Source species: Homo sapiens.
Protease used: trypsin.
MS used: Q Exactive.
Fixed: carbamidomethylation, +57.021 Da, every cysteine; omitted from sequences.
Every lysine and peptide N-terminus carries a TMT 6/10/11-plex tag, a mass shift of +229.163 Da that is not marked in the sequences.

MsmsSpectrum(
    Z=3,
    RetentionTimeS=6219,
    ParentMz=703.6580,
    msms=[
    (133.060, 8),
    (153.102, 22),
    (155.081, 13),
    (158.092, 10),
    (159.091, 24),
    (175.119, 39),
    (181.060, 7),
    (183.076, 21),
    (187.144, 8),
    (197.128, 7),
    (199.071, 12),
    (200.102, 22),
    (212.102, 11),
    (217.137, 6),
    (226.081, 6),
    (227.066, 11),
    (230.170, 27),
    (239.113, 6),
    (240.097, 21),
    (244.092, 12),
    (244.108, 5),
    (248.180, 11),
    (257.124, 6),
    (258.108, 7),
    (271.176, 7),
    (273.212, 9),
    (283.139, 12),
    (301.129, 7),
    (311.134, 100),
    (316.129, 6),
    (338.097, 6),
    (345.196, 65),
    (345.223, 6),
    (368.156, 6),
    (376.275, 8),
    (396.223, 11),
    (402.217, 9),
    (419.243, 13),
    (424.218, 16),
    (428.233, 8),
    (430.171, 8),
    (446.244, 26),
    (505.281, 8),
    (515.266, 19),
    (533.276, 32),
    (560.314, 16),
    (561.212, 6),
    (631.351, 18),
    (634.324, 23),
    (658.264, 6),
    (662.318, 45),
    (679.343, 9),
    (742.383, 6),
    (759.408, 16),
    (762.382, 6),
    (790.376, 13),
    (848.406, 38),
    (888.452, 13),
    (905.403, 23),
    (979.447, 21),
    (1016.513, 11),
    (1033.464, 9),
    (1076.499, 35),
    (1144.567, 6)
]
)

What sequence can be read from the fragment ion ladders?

For precursor m/z 703.6580 and charge 3+: neutral mass 2107.952 Da.

We read the y series from the C-terminus, starting from water plus a proton (19.018):
y1 175.119: +156.101 = R
y3 419.243: +244.124 = a gap that may be F + P, or L/I + M (this step gives no order)
y(n) 848.406: +429.163 = unidentified residues
y(n) 979.447: +131.041 = M
y(n) 1076.499: +97.052 = P
Delta (MH+ - last y): 1032.46 = unidentified residues

b fragments, read from the N-terminus, starting with one proton (1.007):
b1 345.196: +344.189 = maybe D, after taking off the terminal +229.16
b2 446.244: +101.048 = T
b3 533.276: +87.032 = S
b4 662.318: +129.042 = E
b5 790.376: +128.058 = Q
b6 905.403: +115.027 = D
b7 1033.464: +128.061 = Q

Sequence with mass gaps: (344.189 Da)TSEQDQPM(429.163 Da)(244.124 Da)R.

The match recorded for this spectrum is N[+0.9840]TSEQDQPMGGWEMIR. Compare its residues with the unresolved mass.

344.189 = [+229.1629]-N[+0.9840] (calculated 344.190)
429.163 = GGWE (calculated 429.165)
244.124 = MI (calculated 244.125)
Whole peptide: calculated 2107.951 Da, measured 2107.952.

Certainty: confident, 99%
Peak identities: 158.09 is y1-NH3 | 159.09 is W immonium | 175.12 is y1 | 230.17 is tag ion | 240.10 is int EQ-H2O | 244.09 is int QD | 244.11 is int GW | 258.11 is int EQ | 271.18 is y2-NH3 | 301.13 is int GGW | 316.13 is int WE | 345.20 is b1 | 402.22 is y3-NH3 | 419.24 is y3 | 428.23 is b2-H2O | 430.17 is int GGWE | 446.24 is b2 | 505.28 is a3 | 515.27 is b3-H2O | 533.28 is b3 | 634.32 is a4 | 658.26 is int PMGGWE | 662.32 is b4 | 762.38 is a5 | 790.38 is b5 | 848.41 is y7 | 905.40 is b6 | 979.45 is y8 | 1033.46 is b7 | 1076.50 is y9